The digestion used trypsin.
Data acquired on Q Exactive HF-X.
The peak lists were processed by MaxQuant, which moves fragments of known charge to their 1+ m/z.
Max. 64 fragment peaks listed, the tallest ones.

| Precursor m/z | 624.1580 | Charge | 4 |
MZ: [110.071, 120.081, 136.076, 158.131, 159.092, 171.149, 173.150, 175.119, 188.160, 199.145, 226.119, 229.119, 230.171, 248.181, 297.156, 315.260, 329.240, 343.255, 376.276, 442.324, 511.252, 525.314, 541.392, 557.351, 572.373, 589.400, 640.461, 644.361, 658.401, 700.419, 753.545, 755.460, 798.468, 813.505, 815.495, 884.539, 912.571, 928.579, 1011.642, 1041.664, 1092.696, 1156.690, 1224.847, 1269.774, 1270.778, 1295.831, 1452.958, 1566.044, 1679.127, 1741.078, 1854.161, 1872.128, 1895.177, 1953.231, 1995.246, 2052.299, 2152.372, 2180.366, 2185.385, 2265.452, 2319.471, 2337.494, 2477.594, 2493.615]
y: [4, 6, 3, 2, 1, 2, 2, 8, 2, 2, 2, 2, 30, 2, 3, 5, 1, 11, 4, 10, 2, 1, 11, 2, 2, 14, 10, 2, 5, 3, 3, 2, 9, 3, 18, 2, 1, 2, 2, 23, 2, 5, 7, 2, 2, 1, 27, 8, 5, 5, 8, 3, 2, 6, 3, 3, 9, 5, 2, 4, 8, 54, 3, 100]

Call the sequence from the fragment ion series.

Neutral precursor mass: 2492.603 Da, from m/z 624.1580 at charge 4+.

For the y series, read from the C-terminus and start from water plus a proton (19.018):
y1 175.119: +156.101 = R
y3 589.400: +414.281 = perhaps G + K(+229.16) (order unknown)
y5 815.495: +226.095 = perhaps E + P (order unknown)
y6 928.579: +113.084 = L/I
y7 1041.664: +113.085 = L/I
y8 1156.690: +115.026 = D
y9 1269.774: +113.084 = L/I
y11 1741.078: +471.304 = perhaps K(+229.16) + N (order unknown)
y12 1854.161: +113.083 = L/I
y13 1953.231: +99.070 = V
y14 2052.299: +99.068 = V
Remaining mass between the last y ion and MH+: 441.31 = perhaps L/I + V, after taking off the terminal +229.16 (order unknown)

Reading from the N-terminal end, the b series starts at a proton (1.007):
b1 343.255: +342.248 = L/I with the terminal +229.16
b2 442.324: +99.069 = V
b3 541.392: +99.068 = V
b4 640.461: +99.069 = V
b5 753.545: +113.084 = L/I
b7 1224.847: +471.302 = perhaps K(+229.16) + N (order unknown)
b9 1452.958: +228.111 = perhaps D + L/I, or E + V, or M + P (order unknown)
b10 1566.044: +113.086 = L/I
b11 1679.127: +113.083 = L/I

Together the steps give [+229.1629]-LVVVL{471.302}LDLL{226.095}{414.281}R, with each open stretch written as its mass. L = Leu or Ile.

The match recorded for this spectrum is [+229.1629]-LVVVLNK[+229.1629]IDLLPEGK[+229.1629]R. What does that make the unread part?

The gap of 471.302 is NK[+229.1629], calculated 471.301.
The gap of 226.095 is PE, calculated 226.095.
The gap of 414.281 is GK[+229.1629], calculated 414.279.
Its calculated mass is 2492.603 Da, and the precursor gives 2492.603.

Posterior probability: 0.99
Peak annotations:
171.149 → internal-VV-CO
175.119 → y(1)
199.145 → internal-VV
229.119 → internal-ID
230.171 → cleaved tag
315.260 → a(1)
343.255 → b(1)
442.324 → b(2)
541.392 → b(3)
572.373 → y(3)-NH3
589.400 → y(3)
640.461 → b(4)
700.419 → internal-NK[+229.1629]ID
753.545 → b(5)
798.468 → y(5)-NH3
815.495 → y(5)
928.579 → y(6)
1041.664 → y(7)
1156.690 → y(8)
1224.847 → b(7)
1269.774 → y(9)
1270.778 → y(9) isotope
1452.958 → b(9)
1566.044 → b(10)
1679.127 → b(11)
1741.078 → y(11)
1854.161 → y(12)
1953.231 → y(13)
2052.299 → y(14)
2493.615 → p